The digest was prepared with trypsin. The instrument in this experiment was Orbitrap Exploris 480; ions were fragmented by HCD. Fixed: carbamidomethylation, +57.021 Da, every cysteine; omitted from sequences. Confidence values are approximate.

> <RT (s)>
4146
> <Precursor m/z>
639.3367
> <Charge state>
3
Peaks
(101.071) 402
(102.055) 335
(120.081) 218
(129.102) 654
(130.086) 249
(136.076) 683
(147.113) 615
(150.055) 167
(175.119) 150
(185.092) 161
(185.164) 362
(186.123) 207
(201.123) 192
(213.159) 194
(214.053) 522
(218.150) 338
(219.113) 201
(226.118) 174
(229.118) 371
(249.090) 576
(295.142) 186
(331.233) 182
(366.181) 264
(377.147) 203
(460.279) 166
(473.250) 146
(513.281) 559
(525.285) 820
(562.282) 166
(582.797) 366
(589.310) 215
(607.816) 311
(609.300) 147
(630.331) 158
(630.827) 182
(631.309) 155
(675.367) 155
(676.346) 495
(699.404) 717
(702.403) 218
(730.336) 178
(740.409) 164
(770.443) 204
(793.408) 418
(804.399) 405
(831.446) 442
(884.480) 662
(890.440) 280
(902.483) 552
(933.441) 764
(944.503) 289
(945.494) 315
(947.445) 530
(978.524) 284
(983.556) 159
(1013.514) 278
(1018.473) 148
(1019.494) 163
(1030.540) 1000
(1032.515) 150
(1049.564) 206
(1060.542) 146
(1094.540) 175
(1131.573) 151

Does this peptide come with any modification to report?
Nope.

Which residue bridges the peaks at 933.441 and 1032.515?
It works out to 99.074, which fits valine (V) (residue mass 99.068).

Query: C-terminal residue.
K, that is, lysine.

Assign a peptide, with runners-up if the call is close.
RLAGDYQEVNAPQVLDK (secure)

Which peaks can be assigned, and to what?
101.071 (imm Q), 102.055 (imm E), 129.102 (y1-H2O+), 130.086 (y1-NH3+), 136.076 (imm Y), 147.113 (y1+), 513.281 (b5+), 609.300 (b11++), 676.346 (b6+), 699.404 (y6+), 770.443 (y7+), 804.399 (b7+), 884.480 (y8+), 933.441 (b8+), 983.556 (y9+), 1032.515 (b9+)
Looks chimeric with: TM(+15.99)QAELEALEK, 2+, precursor 639.82. Ions: 249.090 (b2+), 377.147 (b3+), 460.279 (y4+), 702.403 (y6+), 831.446 (y7+), 902.483 (y8+), 1030.540 (y9+)